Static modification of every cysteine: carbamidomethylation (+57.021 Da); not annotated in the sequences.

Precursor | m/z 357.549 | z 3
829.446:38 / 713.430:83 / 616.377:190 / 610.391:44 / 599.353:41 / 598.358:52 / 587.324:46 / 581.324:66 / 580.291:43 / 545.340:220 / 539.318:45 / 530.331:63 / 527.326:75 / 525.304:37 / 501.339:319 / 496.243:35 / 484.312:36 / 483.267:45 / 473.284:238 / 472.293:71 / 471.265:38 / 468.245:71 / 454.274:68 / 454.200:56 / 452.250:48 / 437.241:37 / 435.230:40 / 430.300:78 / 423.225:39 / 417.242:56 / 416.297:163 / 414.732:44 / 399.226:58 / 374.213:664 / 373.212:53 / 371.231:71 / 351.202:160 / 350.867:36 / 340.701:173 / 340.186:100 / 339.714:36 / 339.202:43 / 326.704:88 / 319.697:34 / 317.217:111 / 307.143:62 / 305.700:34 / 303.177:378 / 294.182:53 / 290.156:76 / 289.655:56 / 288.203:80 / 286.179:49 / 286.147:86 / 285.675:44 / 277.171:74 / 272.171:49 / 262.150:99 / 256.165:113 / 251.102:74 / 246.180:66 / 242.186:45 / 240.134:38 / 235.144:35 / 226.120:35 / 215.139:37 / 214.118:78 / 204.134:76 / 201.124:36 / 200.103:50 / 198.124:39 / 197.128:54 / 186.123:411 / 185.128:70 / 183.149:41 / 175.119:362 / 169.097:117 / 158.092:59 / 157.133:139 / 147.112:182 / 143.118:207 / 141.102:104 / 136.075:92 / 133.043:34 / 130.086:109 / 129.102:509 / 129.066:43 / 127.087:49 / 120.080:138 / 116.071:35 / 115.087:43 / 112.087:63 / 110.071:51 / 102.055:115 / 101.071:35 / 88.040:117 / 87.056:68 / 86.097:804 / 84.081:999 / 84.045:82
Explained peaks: 175.119 -> y1 | 303.177 -> y2 | 374.213 -> y3 | 473.284 -> y4 | 587.324 -> y5 | 829.446 -> y7 | 242.186 -> b2 | 371.231 -> b3 | 484.312 -> b4 | 598.358 -> b5 | 158.092 -> y1-17 | 286.147 -> y2-17 | 581.324 -> b5-17 | 340.701 -> b6-17^2+ | 84.045 -> imm. E-18 | 84.081 -> imm. K-17 | 86.097 -> imm. L/I | 87.056 -> imm. N | 101.071 -> imm. Q | 102.055 -> imm. E | 112.087 -> imm. R-17
Potential peptides:
#1 LKELNVAQR, firm
Modifications: none; Formula: C46H83N15O14; Theoretical neutral mass: 1069.6244 Da; Share of listed intensity explained: 40%; Bond coverage: 7 of 8; Measured neutral mass: 1069.625 Da

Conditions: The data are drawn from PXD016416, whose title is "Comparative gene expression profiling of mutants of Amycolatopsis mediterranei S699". Species: Amycolatopsis mediterranei S699. enzyme=trypsin. Run on Q Exactive.